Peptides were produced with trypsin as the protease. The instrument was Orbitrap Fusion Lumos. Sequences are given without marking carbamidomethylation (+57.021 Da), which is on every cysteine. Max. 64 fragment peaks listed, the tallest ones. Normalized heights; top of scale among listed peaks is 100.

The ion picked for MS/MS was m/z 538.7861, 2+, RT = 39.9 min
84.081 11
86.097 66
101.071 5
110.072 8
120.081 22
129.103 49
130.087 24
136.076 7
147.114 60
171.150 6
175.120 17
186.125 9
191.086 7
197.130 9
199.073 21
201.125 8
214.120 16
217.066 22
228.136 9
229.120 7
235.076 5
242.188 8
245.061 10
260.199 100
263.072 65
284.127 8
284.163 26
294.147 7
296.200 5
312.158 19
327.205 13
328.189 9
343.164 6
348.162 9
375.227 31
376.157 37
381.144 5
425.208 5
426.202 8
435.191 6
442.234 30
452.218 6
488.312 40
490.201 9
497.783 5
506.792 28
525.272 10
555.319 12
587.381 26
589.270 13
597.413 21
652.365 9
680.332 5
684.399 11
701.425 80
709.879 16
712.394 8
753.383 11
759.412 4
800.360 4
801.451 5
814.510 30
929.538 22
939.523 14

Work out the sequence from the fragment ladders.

Charge 2+ and m/z 538.7861 put the neutral mass of the precursor at 1075.558 Da.

We read the y series from the C-terminus, starting from water plus a proton (19.018):
y1 147.114: +128.096 = K
y2 260.199: +113.085 = L/I
y3 375.227: +115.028 = D
y4 488.312: +113.085 = L/I
y5 587.381: +99.069 = V
y6 701.425: +114.044 = N
y7 814.510: +113.085 = L/I
y8 929.538: +115.028 = D
Whole peptide (MH+) minus the last y ion: 147.03 = M(+15.99)

b series from the N-terminal end, starting value H+ (1.007):
b2 263.072: +262.065 = perhaps D + M(+15.99), or M + M (order unknown)
b3 376.157: +113.085 = L/I
b4 490.201: +114.044 = N
b5 589.270: +99.069 = V

With a calculated mass of 1075.558 Da, M[Oxidation]DINVLDIK is the matched peptide. These steps cannot tell L from I.

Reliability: 0.99
Fragment matches:
84.081	Imm-K-NH3
86.097	Imm-L/I
129.103	y1-H2O
130.087	y1-NH3
147.114	y1
186.125	int NV-CO
199.073	b2-CH4SO
201.125	int DI-CO
214.120	int NV
228.136	int IN
229.120	int DI
235.076	a2
242.188	y2-H2O
245.061	b2-H2O
260.199	y2
263.072	b2
312.158	b3-CH4SO
327.205	int INV
328.189	int VLD
343.164	int DIN
348.162	a3
375.227	y3
376.157	b3
426.202	b4-CH4SO
442.234	int DINV
488.312	y4
490.201	b4
506.792	precursor-CH4SO^2+
525.272	b5-CH4SO
587.381	y5
589.270	b5
684.399	y6-NH3
701.425	y6
753.383	b7-CH4SO
800.360	b7-NH3
814.510	y7
929.538	y8